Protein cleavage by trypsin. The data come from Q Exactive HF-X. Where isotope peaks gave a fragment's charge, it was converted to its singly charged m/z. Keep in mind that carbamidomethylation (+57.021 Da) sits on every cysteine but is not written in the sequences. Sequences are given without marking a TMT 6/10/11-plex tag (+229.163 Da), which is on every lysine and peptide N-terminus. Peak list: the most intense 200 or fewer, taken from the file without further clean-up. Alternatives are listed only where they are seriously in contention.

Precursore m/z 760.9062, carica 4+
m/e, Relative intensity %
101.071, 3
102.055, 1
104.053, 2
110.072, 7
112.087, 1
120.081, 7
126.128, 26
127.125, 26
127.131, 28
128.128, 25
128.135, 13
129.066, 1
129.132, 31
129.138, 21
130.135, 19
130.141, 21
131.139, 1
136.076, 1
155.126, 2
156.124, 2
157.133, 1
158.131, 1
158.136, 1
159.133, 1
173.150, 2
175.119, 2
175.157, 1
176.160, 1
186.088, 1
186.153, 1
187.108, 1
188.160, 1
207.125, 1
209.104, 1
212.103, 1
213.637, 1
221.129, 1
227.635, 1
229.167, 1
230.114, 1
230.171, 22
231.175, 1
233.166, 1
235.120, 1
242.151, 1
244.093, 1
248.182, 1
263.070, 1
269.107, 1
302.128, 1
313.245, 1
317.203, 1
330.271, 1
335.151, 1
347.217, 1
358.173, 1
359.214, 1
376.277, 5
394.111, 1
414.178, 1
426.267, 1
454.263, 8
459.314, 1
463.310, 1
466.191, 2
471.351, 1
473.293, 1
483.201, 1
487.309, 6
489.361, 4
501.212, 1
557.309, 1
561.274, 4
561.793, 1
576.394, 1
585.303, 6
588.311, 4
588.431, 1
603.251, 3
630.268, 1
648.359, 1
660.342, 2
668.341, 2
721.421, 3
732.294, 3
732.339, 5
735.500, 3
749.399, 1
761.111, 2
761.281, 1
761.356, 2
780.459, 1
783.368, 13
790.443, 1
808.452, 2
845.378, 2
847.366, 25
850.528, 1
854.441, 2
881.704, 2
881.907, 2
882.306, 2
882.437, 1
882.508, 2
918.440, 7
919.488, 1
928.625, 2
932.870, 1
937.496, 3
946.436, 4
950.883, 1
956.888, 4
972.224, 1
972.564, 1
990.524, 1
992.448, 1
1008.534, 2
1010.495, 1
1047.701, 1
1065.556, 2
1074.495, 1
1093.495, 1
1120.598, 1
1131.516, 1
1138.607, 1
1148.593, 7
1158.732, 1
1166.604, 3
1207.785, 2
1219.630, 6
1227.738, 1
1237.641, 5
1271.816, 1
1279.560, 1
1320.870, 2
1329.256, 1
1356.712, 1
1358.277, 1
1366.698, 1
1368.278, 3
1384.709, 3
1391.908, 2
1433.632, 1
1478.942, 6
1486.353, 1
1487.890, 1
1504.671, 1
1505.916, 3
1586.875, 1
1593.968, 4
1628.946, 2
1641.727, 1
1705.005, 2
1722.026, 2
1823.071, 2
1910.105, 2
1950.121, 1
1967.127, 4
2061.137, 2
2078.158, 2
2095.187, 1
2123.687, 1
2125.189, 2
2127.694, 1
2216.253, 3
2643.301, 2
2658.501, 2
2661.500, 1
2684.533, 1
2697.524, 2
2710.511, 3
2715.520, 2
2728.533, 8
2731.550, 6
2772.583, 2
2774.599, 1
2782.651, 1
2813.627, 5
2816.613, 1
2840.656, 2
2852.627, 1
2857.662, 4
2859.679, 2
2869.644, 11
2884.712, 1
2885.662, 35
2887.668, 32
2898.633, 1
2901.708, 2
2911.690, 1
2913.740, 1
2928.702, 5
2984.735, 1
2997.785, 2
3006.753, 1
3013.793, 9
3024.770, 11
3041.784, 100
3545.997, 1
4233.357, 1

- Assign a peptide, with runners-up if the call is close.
  SHMM(ox)DVQGSTQDSAIKDFVLK
Confidence: 95%

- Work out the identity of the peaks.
  tag reporter = 129.132 | tag reporter = 127.131 | tag reporter = 127.125 | tag reporter = 126.128 | b5 = 847.366 | tag reporter = 128.128 | intact tag = 230.171 | tag reporter = 129.138 | tag reporter = 130.141 | tag reporter = 130.135 | b5-CH4SO = 783.368 | tag reporter = 128.135 | b2 = 454.263 | Imm-F = 120.081 | Imm-H = 110.072 | a6 = 918.440 | y9 = 1478.942 | b3 = 585.303 | b4 = 732.339 | y1 = 376.277 | y14 = 1967.127 | y10 = 1593.968 | y2 = 489.361 | b6 = 946.436 | Imm-Q = 101.071 | y4 = 735.500 | y6 = 1207.785 | y15-NH3 = 2078.158 | b4-CH4SO = 668.341 | y12 = 1823.071 | y13 = 1910.105 | y11 = 1722.026 | y7 = 1320.870 | Imm-M = 104.053 | y8 = 1391.908 | y11-NH3 = 1705.005 | y5 = 850.528 | y3 = 588.431 | b7-CH4SO = 1010.495 | b8 = 1131.516 | b7 = 1074.495 | intact tag isotope = 231.175 | a2 = 426.267 | y15 = 2095.187 | b1 = 317.203 | b6-CH4SO = 882.437 | int. MM(ox)D = 394.111 | b2 2+ = 227.635 | tag reporter = 131.139 | a3 = 557.309 | y2-H2O = 471.351

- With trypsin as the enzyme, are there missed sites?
  The enzyme failed to cut after K16, giving a count of 1.

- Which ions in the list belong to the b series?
  b1, b2, b3, b4, b5, b6, b7 and b8.

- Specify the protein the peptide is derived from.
  Protein disulfide-isomerase A4 (PDIA4, P13667), residues 371 to 391.